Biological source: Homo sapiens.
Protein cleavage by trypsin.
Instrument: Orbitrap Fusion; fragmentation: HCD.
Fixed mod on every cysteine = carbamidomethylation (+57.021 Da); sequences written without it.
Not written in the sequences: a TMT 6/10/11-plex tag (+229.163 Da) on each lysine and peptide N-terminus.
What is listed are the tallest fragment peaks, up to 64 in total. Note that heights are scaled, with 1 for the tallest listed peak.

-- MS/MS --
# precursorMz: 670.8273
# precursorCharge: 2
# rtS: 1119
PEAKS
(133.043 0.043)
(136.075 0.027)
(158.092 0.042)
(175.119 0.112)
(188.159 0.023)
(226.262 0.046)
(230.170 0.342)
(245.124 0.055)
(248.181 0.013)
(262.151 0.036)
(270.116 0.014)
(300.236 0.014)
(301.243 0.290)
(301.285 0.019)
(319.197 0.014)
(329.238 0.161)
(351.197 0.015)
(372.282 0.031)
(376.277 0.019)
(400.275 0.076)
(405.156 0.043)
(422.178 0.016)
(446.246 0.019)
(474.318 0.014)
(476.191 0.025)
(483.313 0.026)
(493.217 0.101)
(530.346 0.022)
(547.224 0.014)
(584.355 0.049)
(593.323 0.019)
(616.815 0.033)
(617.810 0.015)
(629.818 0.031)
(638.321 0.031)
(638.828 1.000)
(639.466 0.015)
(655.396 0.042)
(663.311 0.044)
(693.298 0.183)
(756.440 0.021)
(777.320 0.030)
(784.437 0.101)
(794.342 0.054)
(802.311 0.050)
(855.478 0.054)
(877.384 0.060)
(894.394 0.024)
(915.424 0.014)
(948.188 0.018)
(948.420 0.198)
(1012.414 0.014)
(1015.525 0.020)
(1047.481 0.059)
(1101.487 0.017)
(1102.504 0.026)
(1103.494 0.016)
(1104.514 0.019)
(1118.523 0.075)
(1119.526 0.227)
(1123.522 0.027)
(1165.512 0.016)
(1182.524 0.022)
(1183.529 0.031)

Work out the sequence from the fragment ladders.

With a charge of 2+, the precursor at m/z 670.8273 amounts to 1339.640 Da as a neutral molecule.

Take water plus a proton (19.018) as the start and read the y series from the C-terminus:
y1 175.119: +156.101 = R
y2 262.151: +87.032 = S
y3 422.178: +160.027 = C(+57.02)
y4 493.217: +71.039 = A
y6 693.298: +200.081 = a gap that fits A + E (order open)
y7 794.342: +101.044 = T
y9 1012.414: +218.072 = a gap that fits A + M(+15.99), or M + S (order open)
Gap between the last y ion and the whole peptide (MH+): 328.23 = V with the terminal +229.16

Series: b; read from: N-terminus; start: a proton (1.007):
b1 329.238: +328.231 = V with the terminal +229.16
b2 400.275: +71.037 = A

b 400.275 plus y 794.342 differs from the neutral mass plus two protons by 147.04 = M(+15.99)

Sequence with mass gaps: VAM(+15.99)T{200.081}ACSR.

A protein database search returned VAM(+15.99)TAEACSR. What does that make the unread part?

AE weighs 200.080, for the gap of 200.081.
Its calculated mass is 1339.643 Da, and the precursor gives 1339.640.

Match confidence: almost certain
Peak identities:
mz,ion
133.04,immonium C(cam)
158.09,y1-NH3
175.12,y1
230.17,whole tag
245.12,y2-NH3
262.15,y2
301.24,a1
329.24,b1
372.28,a2
400.28,b2
405.16,y3-NH3
422.18,y3
476.19,y4-NH3
483.31,b3-CH4SO
493.22,y4
584.36,b4-CH4SO
638.83,prec-CH4SO++
655.40,b5-CH4SO
693.30,y6
777.32,y7-NH3
784.44,b6-CH4SO
794.34,y7
855.48,b7-CH4SO
877.38,y8-CH4SO
948.42,y9-CH4SO
1012.41,y9